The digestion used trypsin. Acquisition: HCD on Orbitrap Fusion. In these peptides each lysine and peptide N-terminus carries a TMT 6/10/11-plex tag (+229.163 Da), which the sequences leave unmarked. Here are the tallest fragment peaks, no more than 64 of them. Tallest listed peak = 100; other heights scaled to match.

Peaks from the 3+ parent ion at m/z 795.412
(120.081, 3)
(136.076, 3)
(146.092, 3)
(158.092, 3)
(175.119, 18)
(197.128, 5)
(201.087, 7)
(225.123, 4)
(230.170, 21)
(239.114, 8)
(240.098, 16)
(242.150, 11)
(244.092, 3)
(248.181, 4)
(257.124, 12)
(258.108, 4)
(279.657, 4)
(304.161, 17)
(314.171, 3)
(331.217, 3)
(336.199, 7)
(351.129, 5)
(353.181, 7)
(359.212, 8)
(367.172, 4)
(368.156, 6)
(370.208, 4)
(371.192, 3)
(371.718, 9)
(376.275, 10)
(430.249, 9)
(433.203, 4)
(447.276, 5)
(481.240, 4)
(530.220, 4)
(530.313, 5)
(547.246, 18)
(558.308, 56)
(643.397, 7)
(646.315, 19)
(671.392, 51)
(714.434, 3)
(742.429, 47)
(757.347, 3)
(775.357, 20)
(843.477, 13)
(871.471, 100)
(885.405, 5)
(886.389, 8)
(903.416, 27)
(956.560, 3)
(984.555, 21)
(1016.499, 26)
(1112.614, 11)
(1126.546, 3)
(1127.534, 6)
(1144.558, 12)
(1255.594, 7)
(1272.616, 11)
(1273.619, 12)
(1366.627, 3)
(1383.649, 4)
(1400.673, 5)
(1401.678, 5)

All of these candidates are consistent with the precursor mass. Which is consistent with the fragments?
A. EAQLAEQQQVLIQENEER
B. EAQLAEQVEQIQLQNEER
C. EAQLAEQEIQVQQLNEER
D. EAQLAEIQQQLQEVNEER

Result: D, EAQLAEIQQQLQEVNEER. The number of matched b and y ions is 10 for A, 10 for B, 10 for C and 19 for D.

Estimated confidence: high
Fragment annotation: 158.092 = y1-NH3, 175.119 = y1, 201.087 = internal AE, 230.170 = cleaved tag, 240.098 = internal QE-H2O, 242.150 = internal QL, 244.092 = internal NE, 257.124 = internal QQ, 258.108 = internal QE, 304.161 = y2, 314.171 = internal LAE, 331.217 = a1, 353.181 = internal EIQ-H2O, 359.212 = b1, 370.208 = internal IQQ, 371.192 = internal EIQ, 430.249 = b2, 433.203 = y3, 530.220 = y4-NH3, 530.313 = a3, 547.246 = y4, 558.308 = b3, 643.397 = a4, 646.315 = y5, 671.392 = b4, 714.434 = a5, 742.429 = b5, 757.347 = y6-H2O, 775.357 = y6, 843.477 = a6, 871.471 = b6, 885.405 = y7-H2O, 886.389 = y7-NH3, 903.416 = y7, 956.560 = a7, 984.555 = b7, 1016.499 = y8, 1112.614 = b8, 1126.546 = y9-H2O, 1127.534 = y9-NH3, 1144.558 = y9, 1255.594 = y10-NH3, 1272.616 = y10, 1273.619 = y10 iso1, 1383.649 = y11-NH3, 1400.673 = y11, 1401.678 = y11 iso1